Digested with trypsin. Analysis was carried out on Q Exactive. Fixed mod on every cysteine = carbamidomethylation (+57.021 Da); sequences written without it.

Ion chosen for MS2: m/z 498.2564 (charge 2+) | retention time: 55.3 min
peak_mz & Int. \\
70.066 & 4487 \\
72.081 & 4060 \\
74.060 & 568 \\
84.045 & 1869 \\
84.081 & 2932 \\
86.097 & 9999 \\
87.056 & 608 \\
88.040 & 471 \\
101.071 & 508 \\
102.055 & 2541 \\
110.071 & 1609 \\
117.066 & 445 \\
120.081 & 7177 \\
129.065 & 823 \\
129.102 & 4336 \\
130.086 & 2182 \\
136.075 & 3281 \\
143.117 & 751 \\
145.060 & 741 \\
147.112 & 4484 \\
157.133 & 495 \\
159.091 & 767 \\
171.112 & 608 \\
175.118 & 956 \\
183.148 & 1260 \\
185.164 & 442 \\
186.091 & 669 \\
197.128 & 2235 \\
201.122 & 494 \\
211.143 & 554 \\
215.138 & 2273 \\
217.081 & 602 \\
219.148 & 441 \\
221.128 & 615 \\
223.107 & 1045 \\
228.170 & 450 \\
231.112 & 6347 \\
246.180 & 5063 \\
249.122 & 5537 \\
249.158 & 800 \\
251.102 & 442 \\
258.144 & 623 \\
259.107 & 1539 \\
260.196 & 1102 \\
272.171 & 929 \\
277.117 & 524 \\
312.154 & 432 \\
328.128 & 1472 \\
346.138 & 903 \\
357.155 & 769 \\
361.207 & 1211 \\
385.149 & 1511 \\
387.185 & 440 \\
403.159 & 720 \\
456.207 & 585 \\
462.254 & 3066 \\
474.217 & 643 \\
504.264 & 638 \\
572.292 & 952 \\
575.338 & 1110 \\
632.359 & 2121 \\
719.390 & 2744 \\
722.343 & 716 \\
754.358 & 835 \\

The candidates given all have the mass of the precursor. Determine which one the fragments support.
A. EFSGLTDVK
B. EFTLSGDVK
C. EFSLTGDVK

Answer: A

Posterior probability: 0.99
Interpreted peaks:
imm. L/I	86.097
imm. F	120.081
a2	249.122
y2	246.180
y1	147.112
y1-H2O	129.102
imm. V	72.081
y4	462.254
imm. K-NH3	84.081
y7	719.390
a1	102.055
internal LT	215.138
internal LT-H2O	197.128
y1-NH3	130.086
y6	632.359
imm. E-H2O	84.045
b2-H2O	259.107
y3	361.207
y5	575.338
b3-H2O	346.138
internal GL-CO	143.117
internal SG	145.060
b4-H2O	403.159
internal SGL	258.144
internal GL	171.112
internal TD	217.081
imm. T	74.060
b2	277.117
imm. D	88.040
y2-H2O	228.170
internal SG-CO	117.066
internal GLTD	387.185